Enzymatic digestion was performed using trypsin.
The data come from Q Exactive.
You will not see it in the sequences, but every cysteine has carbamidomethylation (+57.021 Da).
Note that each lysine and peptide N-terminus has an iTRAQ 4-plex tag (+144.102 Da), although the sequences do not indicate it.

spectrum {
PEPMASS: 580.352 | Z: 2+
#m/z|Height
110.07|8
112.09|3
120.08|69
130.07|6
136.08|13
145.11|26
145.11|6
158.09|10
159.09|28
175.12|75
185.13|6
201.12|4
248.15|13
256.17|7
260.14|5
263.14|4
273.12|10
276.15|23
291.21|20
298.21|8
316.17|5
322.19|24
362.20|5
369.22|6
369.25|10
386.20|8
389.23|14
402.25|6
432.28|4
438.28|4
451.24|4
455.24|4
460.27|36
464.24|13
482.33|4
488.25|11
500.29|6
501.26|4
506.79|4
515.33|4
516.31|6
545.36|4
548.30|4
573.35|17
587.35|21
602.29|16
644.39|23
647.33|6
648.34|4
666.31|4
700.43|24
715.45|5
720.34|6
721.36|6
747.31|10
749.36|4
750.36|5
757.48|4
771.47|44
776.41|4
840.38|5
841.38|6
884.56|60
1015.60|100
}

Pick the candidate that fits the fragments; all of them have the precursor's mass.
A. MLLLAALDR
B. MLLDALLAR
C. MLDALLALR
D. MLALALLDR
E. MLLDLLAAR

Final answer: D, MLALALLDR. Matched fragment ions of the b and y series: 6 for A, 5 for B, 5 for C, 12 for D and 5 for E.

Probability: 0.99
Peak annotations: 175.12 = y(1), 884.56 = y(8), 771.47 = y(7), 460.27 = b(3), 145.11 = tag ion, 700.43 = y(6), 644.39 = b(5), 276.15 = b(1), 587.35 = y(5), 573.35 = b(4), 389.23 = b(2), 248.15 = a(1), 273.12 = y(2)-17, 369.25 = internal LALA, 158.09 = y(1)-17, 298.21 = internal LAL, 386.20 = y(3)-17, 256.17 = internal ALA, 516.31 = y(4), 185.13 = internal LA, 757.48 = b(6), 432.28 = a(3), 545.36 = a(4), 112.09 = imm R-17